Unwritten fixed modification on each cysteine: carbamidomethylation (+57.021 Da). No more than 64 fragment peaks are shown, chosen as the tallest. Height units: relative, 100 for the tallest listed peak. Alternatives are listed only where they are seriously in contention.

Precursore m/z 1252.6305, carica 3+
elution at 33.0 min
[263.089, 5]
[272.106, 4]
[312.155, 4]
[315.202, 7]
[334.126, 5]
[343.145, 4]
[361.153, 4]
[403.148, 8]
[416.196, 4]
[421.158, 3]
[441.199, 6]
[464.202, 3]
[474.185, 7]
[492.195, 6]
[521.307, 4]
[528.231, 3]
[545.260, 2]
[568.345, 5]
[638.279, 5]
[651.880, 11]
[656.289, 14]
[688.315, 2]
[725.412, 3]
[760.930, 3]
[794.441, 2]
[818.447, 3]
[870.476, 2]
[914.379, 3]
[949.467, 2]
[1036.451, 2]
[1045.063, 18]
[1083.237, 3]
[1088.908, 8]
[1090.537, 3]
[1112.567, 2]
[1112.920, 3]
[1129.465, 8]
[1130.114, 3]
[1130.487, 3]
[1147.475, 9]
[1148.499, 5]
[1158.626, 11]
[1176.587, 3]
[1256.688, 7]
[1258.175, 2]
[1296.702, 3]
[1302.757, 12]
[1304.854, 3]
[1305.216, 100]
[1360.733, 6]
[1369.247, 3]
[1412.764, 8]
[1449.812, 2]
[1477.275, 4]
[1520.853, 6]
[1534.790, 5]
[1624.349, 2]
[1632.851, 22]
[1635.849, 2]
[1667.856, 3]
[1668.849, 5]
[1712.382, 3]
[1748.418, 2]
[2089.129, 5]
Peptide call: MMASAPVDESQPPVGGLPQEVDAFPAALRPEGPVPAK (near certain, 99%)
Modified residues: none
Chemical formula: C166H263N43O52S2
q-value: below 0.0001
Protein: Sarcosine oxidase, beta subunit family protein (MXAN_3963, Q1D5D0)
Residues whose order the peaks leave open: P6-V7, P13-V14, G16-L17, P18-V21, P25-R29, P30-E31, G32-V34, P35-K37
Identified fragments:
1305.216  y26²⁺
1632.851  y32²⁺
1045.063  y20²⁺
656.289  internal PVDESQ
1302.757  y13
651.880  y13²⁺
1158.626  y23²⁺
1147.475  b11
1412.764  y28²⁺
1129.465  b11-H2O
403.148  b4-H2O
315.202  y3
1256.688  y25²⁺
474.185  b5-H2O
441.199  internal PVDE
1360.733  y27-NH3²⁺
492.195  b5
1520.853  y15
1534.790  y30²⁺
263.089  b2
334.126  b3
2089.129  y20
568.345  y6
1477.275  y29²⁺
521.307  internal PPVGGL
312.155  internal PVD
361.153  internal MASA
1296.702  y26-NH3²⁺
760.930  y15²⁺
725.412  y14²⁺
421.158  b4
914.379  b9-H2O
1130.114  y22²⁺
818.447  y16²⁺
464.202  a5
1369.247  y27²⁺
528.231  internal PVDES
1624.349  y32-NH3²⁺
1449.812  y14
688.315  b7
794.441  y8

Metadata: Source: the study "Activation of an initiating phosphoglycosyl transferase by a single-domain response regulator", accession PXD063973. Derived from Myxococcus xanthus DK 1622. Experimental condition: strain: DK1622 background; material: cells. Digestion protease: trypsin. MS2 spectra: HCD, acquired on Orbitrap Exploris 480.